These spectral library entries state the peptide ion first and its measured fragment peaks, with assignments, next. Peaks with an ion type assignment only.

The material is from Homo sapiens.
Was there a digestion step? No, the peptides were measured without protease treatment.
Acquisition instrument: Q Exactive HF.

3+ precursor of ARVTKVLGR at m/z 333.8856
72.082 [71] [V immonium]
84.081 [31] [K-NH3 immonium]
86.097 [10] [L/I immonium]
158.093 [7] [y1-NH3]
175.119 [17] [y1]
185.166 [3] [internal VL-CO]
211.119 [15] [b2-NH3]
213.160 [2] [internal VL]
215.115 [7] [y2-NH3]
228.146 [12] [b2]
230.151 [4] [internal TK]
232.141 [29] [y2]
310.188 [2] [b3-NH3]
319.211 [9] [b6-H2O(2+)]
327.215 [4] [b3]
328.197 [4] [y3-NH3]
345.224 [100] [y3]
400.267 [9] [a4]
410.250 [7] [b4-H2O]
428.261 [18] [b4]
444.293 [44] [y4]
556.356 [51] [b5]
627.433 [30] [a6]
655.426 [22] [b6]
Estimated probability: 0.99

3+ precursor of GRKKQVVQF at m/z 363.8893
84.045 [17] [Q-NH3 immonium]
84.082 [18] [K-NH3 immonium]
101.071 [8] [Q immonium]
120.081 [100] [F immonium]
166.086 [46] [y1]
277.118 [14] [y2-NH3]
299.694 [4] [b5(2+)]
340.222 [5] [b6-H2O(2+)]
340.715 [13] [b6-NH3(2+)]
390.253 [3] [b7-NH3(2+)]
453.787 [3] [b8-H2O(2+)]
454.278 [9] [b8-NH3(2+)]
598.377 [5] [b5]
669.450 [53] [a6]
697.449 [54] [b6]
768.520 [90] [a7]
796.514 [42] [b7]
924.568 [7] [b8]
Estimated probability: 0.98

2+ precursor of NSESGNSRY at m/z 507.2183
84.045 [3] [E-H2O immonium]
87.056 [14] [a1]
102.056 [11] [E immonium]
174.088 [23] [a2]
184.073 [4] [b2-H2O]
185.056 [4] [b2-NH3]
189.088 [7] [internal SE-CO]
199.072 [3] [internal SE-H2O]
202.083 [21] [b2]
217.083 [7] [internal SE]
313.114 [7] [b3-H2O]
314.099 [6] [b3-NH3]
331.125 [8] [b3]
425.215 [7] [y3]
498.211 [2] [p-H2O(2+)]
539.258 [7] [y4]
579.256 [2] [y5-NH3]
596.279 [32] [y5]
683.312 [100] [y6]
794.343 [5] [y7-H2O]
812.354 [36] [y7]
881.375 [1] [y8-H2O]
899.387 [8] [y8]
Estimated probability: 0.99